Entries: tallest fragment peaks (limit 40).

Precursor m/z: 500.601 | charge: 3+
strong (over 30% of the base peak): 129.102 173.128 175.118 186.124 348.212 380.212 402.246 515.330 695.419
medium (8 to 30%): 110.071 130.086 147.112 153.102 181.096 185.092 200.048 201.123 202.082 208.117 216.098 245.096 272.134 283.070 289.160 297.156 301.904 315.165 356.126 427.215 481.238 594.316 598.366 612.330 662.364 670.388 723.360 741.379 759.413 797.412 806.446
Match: GKEPSIEPM(+15.99)LINR (0.99)
Modified residues: oxidation on M9
Chemical formula: C64H110N18O21S
Bonds covered: 9 of 12
Precursor neutral mass: 1498.781 Da
Residues whose order the peaks leave open: G1-K2, P4-I6
Fragment matches: y1 = 175.12; y2 = 289.16; y3 = 402.25; y4 = 515.33; y5 = 662.36; y6 = 759.41; y6^2+ = 380.21; b2 = 186.12; b3 = 315.17; b6 = 612.33; b7 = 741.38; y2-17 = 272.13; y5-64 = 598.37; y6-64 = 695.42; y6-64^2+ = 348.21; b3-18 = 297.16; b5-18 = 481.24; b6-18 = 594.32; b7-18 = 723.36; internal SI-28 = 173.13; internal PS = 185.09; internal SI = 201.12; internal PM(+15.99) = 245.10; internal EPSI = 427.22

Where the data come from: enzyme=trypsin. Note that the data were acquired on Q Exactive with HCD fragmentation.